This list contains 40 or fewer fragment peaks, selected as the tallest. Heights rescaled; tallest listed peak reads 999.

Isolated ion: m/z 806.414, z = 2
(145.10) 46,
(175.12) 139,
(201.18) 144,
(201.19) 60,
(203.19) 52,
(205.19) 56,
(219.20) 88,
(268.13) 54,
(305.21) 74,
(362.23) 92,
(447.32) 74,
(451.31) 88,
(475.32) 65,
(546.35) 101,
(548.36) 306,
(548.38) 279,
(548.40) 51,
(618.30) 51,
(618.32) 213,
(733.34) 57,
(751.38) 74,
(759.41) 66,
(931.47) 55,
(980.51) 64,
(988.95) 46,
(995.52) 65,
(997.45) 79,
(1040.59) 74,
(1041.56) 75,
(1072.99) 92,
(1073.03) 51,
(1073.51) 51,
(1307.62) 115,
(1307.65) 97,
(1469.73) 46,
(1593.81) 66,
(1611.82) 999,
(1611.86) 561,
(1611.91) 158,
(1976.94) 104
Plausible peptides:
1. [+304.2054]-GLAFGEN[+0.9840]GASLDR, 85%
PTMs: an iTRAQ 8-plex tag on the N-terminus and deamidation on N7
Molecular formula: C62[13C]7H110N19[15N]O24
Theoretical neutral mass: 1610.8207 Da
Explained intensity: 35%
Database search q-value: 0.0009
Neutral mass: 1610.813 Da
Stretches of unproven order: F4-E6, G8-D12
Interpreted peaks:
175.12: y1
362.23: b1
447.32: a2
475.32: b2
546.35: b3
618.32: y6
733.34: y7
1611.82: p

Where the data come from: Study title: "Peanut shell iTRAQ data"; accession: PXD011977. Sample organism: Arachis hypogaea. Sample details: run type: fraction series; material: shell; extract: high-pH reversed-phase peptide fraction; itraq channels: mixed treatment conditions. Proteolytic enzyme: trypsin. Measured on TripleTOF 5600.